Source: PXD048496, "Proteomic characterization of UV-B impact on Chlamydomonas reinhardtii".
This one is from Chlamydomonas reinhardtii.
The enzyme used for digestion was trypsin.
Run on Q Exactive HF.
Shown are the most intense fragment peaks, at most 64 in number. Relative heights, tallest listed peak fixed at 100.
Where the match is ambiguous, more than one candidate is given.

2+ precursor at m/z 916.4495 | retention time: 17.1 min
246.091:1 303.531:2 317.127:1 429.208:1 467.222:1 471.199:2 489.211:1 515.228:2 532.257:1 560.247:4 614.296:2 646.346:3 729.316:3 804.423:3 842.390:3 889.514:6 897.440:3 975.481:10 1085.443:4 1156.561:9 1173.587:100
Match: SGVNMAVPTGGSQSNIQGK - fairly confident, 90%
Molecular formula: C74H126N24O28S; Error: -2.7 ppm; Intensity explained: 81%; Cleavages seen: 5 of 18; Organism: Chlamydomonas reinhardtii; Neutral mass: 1830.884 Da; Residues the ladder does not order: S1-M5, P8-T9, G10-Q13, S14-K19
Assignments:
246.091	internal NM
317.127	internal NMA
471.199	b5-H2O
489.211	b5
560.247	b6
646.346	y6
975.481	y10
1156.561	y12-NH3
1173.587	y12